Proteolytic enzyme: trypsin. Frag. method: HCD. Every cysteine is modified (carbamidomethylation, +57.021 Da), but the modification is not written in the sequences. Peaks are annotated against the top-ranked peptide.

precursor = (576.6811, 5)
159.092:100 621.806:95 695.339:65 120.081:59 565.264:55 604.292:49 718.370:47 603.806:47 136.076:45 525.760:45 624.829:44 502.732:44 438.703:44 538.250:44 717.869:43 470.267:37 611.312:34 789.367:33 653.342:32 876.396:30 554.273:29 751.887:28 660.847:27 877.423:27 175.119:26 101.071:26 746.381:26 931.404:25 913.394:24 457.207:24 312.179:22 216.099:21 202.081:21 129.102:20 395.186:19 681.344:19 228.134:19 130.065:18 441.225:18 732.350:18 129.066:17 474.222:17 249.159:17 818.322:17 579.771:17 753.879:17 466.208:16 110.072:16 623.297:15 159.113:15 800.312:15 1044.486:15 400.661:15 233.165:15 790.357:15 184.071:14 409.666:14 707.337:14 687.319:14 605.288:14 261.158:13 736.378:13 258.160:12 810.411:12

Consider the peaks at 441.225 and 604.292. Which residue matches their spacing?
Observed 163.067, residue mass 163.063, matched to tyrosine (Y).

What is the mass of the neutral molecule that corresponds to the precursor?
M = (m/z − 1.00728) × 5 = 2878.369 Da.

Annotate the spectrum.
{"y1 +R": 175.119, "y2 +H": 312.179, "y3 +E": 441.225, "y4 +Y": 604.292, "y6 +GA": 732.350, "y7 +G": 789.367, "y7^2": 395.186, "y8 +S": 876.396, "y8^2": 438.703, "y9^2 +A": 474.222, "y10^2 +G": 502.732, "y11^2 +A": 538.250, "b9^2": 565.264, "b10^2 +L": 621.806, "b11^2 +F": 695.339, "b12^2 +L": 751.887, "y12-18^2": 579.771, "internal AG": 129.066, "internal NS-18": 184.071, "internal NS": 202.081, "internal GAS": 216.099, "internal LN": 228.134, "internal LF-28": 233.165, "internal LF": 261.158, "imm(Q)": 101.071, "imm(H)": 110.072, "imm(F)": 120.081, "imm(Y)": 136.076}

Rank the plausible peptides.
ANMQHRYVELFLNSTAGASGGAYEHR, firm, 99%

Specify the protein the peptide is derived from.
Heterogeneous nuclear ribonucleoprotein H (HNRNPH1, P31943), residues 350 to 375.

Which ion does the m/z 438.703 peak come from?
Peak at m/z 438.703, assigned y8^2: the last 8 residues (SGGAYEHR), charge 2+.

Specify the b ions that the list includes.
b9, b10, b11 and b12.